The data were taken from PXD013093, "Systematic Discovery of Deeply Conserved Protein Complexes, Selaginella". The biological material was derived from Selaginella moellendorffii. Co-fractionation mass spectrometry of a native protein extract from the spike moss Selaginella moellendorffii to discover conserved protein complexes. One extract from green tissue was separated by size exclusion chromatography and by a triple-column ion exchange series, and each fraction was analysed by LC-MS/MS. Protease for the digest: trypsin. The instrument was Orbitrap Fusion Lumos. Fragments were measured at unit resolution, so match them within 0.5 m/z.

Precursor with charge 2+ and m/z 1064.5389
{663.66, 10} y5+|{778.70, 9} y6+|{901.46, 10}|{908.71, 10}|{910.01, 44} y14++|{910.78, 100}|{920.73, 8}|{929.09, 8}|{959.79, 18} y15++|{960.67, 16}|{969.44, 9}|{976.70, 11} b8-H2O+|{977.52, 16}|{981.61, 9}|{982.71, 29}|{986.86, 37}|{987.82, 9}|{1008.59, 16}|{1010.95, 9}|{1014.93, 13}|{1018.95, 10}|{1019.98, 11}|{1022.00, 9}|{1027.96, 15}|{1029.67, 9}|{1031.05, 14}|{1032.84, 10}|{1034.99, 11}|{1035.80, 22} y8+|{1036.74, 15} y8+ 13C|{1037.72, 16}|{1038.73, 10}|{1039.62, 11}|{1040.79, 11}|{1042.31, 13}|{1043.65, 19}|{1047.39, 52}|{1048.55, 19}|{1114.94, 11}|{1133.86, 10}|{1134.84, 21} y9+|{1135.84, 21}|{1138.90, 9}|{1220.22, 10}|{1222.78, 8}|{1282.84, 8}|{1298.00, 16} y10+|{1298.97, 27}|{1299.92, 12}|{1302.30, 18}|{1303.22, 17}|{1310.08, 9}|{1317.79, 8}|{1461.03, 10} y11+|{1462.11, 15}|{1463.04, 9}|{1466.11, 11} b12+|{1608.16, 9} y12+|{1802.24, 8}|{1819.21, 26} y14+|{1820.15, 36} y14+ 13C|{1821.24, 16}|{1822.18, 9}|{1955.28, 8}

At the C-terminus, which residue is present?
Arginine, i.e. R.

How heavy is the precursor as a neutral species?
The neutral mass is 2127.063 Da, from (m/z − 1.00728) × 2.

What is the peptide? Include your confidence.
- LPVPNFYYVQEDLLFDR, very high

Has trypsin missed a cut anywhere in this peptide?
No site was missed.

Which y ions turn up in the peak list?
y5, y6, y8, y9, y10, y11, y12, y14 and y15.